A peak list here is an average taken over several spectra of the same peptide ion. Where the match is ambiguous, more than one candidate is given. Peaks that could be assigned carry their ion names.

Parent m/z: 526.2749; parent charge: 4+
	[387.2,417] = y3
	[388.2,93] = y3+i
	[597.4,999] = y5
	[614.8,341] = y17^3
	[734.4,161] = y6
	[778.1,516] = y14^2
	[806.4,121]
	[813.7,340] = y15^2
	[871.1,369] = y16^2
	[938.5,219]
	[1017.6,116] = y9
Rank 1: IFTDANGTQHIGLHPIPDR
How sure: 0.90
Monoisotopic mass: 2101.0705 Da
Matched intensity: 91%
Source protein: Putative membrane protein IgaA homolog (yrfF, P45800)
Protein positions: 631-649
Stretches of unproven order: I1-F2, N6-H10, I11-L13, P15-I16, P17-R19

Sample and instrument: Taxonomy: Escherichia coli. The spectra were recorded with HCD fragmentation. The fragment scans are low resolution (about ±0.5 m/z).